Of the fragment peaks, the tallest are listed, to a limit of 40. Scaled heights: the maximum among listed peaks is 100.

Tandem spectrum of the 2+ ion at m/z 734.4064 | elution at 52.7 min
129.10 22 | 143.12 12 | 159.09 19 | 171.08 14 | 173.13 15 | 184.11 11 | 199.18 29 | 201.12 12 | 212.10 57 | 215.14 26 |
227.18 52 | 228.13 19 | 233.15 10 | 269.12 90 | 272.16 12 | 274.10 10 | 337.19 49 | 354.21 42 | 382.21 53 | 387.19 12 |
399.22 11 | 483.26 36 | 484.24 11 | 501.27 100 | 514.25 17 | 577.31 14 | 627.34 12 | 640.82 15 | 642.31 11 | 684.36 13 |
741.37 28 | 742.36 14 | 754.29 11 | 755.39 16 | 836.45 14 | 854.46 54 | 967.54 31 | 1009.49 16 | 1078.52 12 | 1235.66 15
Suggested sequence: ILVQDDLGLPNGLT
Probability: 90%
Modified residues: none; Precursor mass error: +0.1 ppm; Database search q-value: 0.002; Protein match: Nidogen-1 (NID1, P14543); Species: Homo sapiens; Order not shown by the fragments: V3-D6, L7-G8, P10-G12, L13-T14
Assignments: {"233.15": "y2", "501.27": "y5", "227.18": "b2", "684.36": "b6", "854.46": "b8", "967.54": "b9", "1235.66": "b12", "215.14": "y2-18", "272.16": "y3-18", "387.19": "y4-17", "483.26": "y5-18", "484.24": "y5-17", "836.45": "b8-18", "199.18": "a2", "184.11": "int. PN-28", "212.10": "int. PN", "228.13": "int. VQ", "269.12": "int. PNG", "382.21": "int. GLPN", "399.22": "int. DLGL"}

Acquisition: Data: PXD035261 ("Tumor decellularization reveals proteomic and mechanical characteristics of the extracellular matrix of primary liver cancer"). organism=Homo sapiens. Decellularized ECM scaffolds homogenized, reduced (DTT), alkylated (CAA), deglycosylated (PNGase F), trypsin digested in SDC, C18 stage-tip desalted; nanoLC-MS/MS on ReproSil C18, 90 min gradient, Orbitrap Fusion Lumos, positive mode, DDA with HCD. Enzymatic digestion was performed using trypsin. Acquisition details: instrument Orbitrap Fusion Lumos, fragmentation HCD.